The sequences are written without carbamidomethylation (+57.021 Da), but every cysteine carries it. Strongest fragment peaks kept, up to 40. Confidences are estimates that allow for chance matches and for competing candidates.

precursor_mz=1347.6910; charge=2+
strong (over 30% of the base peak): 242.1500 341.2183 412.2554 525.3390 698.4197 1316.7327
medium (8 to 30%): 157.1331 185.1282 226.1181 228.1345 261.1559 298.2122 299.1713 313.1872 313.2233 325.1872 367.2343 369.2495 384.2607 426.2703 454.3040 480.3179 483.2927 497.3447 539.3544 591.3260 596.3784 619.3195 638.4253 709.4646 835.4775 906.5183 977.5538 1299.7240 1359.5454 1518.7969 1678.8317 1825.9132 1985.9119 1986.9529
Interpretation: ALGVALLACFCSDPELAAHPQVLNK
Estimated confidence: 99%
Theoretical neutral mass: 2693.3669 Da
Error: +0.2 ppm
Explained intensity: 77%
Measured neutral mass: 2693.367 Da
Residues the ladder does not order: A1-L2, C9-F10, S12-D13, P14-L16, P20-L23, N24-K25
Assigned peaks:
- y2, 261.1559
- y6, 698.4197
- y7, 835.4775
- y8, 906.5183
- y9, 977.5538
- y12, 1316.7327
- y14, 1518.7969
- y15, 1678.8317
- y17, 1985.9119
- b2, 185.1282
- b3, 242.1500
- b4, 341.2183
- b5, 412.2554
- b6, 525.3390
- b7, 638.4253
- b8, 709.4646
- a2, 157.1331
- a4, 313.2233
- a5, 384.2607
- a6, 497.3447
- PQ internal, 226.1181
- QV internal, 228.1345
- ALL internal, 298.2122
- PQV internal, 325.1872
- ALLA internal, 369.2495
- PELAAH internal, 619.3195

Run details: The sample originates from Homo sapiens. Recorded for this sample: clinical group: histologically normal; time: adult; material: frontal cortex; extract: basic reversed-phase peptide fractionation; method: basic reversed-phase fractionation, LTQ Orbitrap Elite; fraction: 07. The protein sample was treated with trypsin for digestion. MS/MS fragmentation: HCD.